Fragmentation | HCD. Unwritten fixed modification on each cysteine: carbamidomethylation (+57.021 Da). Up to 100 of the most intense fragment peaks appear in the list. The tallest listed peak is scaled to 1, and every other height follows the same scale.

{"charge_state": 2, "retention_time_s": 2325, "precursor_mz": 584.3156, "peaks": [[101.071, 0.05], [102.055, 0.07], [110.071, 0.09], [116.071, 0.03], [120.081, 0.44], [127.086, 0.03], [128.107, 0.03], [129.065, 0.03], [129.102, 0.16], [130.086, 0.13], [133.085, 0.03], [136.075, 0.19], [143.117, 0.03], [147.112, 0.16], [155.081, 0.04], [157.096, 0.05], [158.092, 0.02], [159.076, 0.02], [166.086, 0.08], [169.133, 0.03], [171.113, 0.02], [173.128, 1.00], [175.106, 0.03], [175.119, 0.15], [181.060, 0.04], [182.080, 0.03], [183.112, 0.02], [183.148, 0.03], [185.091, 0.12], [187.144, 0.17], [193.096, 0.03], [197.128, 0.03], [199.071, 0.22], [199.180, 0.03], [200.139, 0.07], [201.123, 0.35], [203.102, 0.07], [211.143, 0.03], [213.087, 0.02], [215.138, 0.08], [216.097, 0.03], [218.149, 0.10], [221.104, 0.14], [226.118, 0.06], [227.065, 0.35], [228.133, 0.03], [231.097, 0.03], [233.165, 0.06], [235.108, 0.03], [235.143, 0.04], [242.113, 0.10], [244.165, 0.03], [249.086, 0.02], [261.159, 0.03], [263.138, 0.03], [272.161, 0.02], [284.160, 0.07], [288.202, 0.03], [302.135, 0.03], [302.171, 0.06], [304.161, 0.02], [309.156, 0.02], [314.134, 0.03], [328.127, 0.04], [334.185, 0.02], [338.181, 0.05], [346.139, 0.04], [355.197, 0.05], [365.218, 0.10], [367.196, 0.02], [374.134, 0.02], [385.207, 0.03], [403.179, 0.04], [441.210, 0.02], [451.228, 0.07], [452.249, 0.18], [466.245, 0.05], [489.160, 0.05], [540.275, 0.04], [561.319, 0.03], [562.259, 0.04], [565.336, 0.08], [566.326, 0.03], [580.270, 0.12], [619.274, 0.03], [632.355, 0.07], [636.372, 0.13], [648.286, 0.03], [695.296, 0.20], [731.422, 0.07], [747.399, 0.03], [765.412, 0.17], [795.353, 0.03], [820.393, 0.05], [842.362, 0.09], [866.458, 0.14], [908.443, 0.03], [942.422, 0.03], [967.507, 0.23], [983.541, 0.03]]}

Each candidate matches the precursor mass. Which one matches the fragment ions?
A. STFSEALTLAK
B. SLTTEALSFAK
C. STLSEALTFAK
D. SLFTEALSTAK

B (SLTTEALSFAK). A count of matched b and y ions gives 2 for A, 11 for B, 5 for C and 4 for D.

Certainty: 0.99
Interpreted peaks: y1 = 147.112; y2 = 218.149; y3 = 365.218; y4 = 452.249; y5 = 565.336; y6 = 636.372; y7 = 765.412; y8 = 866.458; y9 = 967.507; b2 = 201.123; b3 = 302.171; y1-H2O = 129.102; y1-NH3 = 130.086; y2-H2O = 200.139; y7-H2O = 747.399; b2-H2O = 183.112; b3-H2O = 284.160; b4-H2O = 385.207; a2 = 173.128; internal TT-CO = 175.106; internal TT-H2O = 185.091; internal LT-CO = 187.144; internal LT-H2O = 197.128; internal TT = 203.102; internal TE-H2O = 213.087; internal LT = 215.138; internal TE = 231.097; internal SF = 235.108; internal ALS = 272.161; internal TEA = 302.135; internal TTEA = 403.179; immonium E = 102.055; immonium F = 120.081